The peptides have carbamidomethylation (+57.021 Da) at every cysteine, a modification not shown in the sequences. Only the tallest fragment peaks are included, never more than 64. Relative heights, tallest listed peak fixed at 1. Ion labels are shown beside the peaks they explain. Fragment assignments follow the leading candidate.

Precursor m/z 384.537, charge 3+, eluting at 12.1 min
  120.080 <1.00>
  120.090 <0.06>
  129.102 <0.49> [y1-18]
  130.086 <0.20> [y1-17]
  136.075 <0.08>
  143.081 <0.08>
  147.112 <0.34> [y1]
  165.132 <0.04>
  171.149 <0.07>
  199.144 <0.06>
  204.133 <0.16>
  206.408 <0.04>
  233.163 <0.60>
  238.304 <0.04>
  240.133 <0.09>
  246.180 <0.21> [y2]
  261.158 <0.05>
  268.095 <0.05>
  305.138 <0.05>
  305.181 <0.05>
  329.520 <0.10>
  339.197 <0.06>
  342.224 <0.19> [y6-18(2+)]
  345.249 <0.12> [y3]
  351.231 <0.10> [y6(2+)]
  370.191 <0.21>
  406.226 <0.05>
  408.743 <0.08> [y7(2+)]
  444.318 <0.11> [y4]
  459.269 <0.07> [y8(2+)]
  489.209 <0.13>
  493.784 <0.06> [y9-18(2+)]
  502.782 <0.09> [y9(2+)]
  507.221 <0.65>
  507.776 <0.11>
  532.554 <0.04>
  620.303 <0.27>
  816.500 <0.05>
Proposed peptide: M(ox)STDEKVVVK
Assignment confidence: secure, 99%
Mods: oxidation on M1
Molecular formula: C48H86N12O18S
Bond coverage: 8 of 9
Protein: Casein kinase II subunit alpha (kin-3, P18334)
Protein's organism: Caenorhabditis elegans
Neutral mass: 1150.589 Da
Residues the ladder does not order: E5-K6

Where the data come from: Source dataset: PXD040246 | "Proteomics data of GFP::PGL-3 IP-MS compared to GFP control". Sampled organism(s): Caenorhabditis elegans. Sample conditions: material: embryos; treatment: heat stress (26 °C); extract: GFP-Trap immunoprecipitation. Peptides were generated by digestion with trypsin. These are HCD spectra acquired on Orbitrap Exploris 480.